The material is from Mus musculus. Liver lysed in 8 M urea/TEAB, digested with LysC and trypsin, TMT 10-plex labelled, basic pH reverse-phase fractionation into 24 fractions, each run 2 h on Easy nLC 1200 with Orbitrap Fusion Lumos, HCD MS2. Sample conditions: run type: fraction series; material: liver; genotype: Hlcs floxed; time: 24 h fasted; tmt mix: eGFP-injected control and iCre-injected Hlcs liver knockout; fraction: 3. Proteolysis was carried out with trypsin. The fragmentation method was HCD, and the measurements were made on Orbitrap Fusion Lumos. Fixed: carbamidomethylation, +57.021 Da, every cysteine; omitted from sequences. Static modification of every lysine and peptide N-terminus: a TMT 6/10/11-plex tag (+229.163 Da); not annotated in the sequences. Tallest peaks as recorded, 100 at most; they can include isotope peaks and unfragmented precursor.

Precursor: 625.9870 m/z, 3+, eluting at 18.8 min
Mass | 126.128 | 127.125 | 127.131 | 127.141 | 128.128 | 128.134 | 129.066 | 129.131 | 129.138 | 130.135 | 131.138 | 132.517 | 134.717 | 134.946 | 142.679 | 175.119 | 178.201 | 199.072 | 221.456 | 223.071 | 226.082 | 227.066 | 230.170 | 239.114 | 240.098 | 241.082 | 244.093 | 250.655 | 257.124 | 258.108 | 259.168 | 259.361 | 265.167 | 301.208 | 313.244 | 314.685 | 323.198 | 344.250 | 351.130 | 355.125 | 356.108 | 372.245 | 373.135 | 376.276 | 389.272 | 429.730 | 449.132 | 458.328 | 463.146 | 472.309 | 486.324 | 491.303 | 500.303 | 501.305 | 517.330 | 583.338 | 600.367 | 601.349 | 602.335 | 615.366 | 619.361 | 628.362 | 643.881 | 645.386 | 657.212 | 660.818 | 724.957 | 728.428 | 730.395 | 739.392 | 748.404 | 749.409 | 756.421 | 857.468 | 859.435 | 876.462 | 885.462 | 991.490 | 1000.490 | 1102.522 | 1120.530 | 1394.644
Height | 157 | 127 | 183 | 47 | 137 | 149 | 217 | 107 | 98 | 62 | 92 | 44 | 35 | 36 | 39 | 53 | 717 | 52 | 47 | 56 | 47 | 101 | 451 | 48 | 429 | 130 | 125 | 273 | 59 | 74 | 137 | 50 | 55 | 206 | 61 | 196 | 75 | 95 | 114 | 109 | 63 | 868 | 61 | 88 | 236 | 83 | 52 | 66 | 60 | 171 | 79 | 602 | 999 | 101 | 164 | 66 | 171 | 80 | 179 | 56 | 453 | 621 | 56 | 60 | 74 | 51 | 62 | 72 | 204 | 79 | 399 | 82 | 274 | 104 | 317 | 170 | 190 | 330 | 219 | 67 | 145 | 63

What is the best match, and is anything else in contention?
AAQQQEDQEQKD [high]

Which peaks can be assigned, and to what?
y(2) (491.303), y(3) (619.361), y(4) (748.404), y(5) (876.462), y(6) (991.490), y(7) (1120.530), b(1) (301.208), b(2) (372.245), b(3) (500.303), b(4) (628.362), b(5) (756.421), b(6) (885.462), b(7) (1000.490), y(3)-H2O (601.349), y(3)-NH3 (602.335), y(4)-H2O (730.395), y(5)-NH3 (859.435), y(5)-H2O^2 (429.730), y(7)-H2O (1102.522), b(5)-NH3 (739.392), a(2) (344.250), a(3) (472.309), a(4) (600.367), a(5) (728.428), a(6) (857.468), int(QE-H2O) (240.098), int(DQ) (244.093), int(QQ) (257.124), int(QE) (258.108), int(QED-H2O) (355.125), int(QED) (373.135), int(QK-CO) (458.328), int(QK) (486.324), int(EQK) (615.366), whole tag (230.170), reporter ion (126.128), reporter ion (127.125), reporter ion (127.131), reporter ion (128.128), reporter ion (128.134), reporter ion (129.131), reporter ion (129.138), reporter ion (130.135), reporter ion (131.138), b(3) M+1 (501.305), y(4) M+1 (749.409)

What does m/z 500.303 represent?
The ion b(3) gives the peak at m/z 500.303; it corresponds to the first 3 residues (AAQ), charge 1+.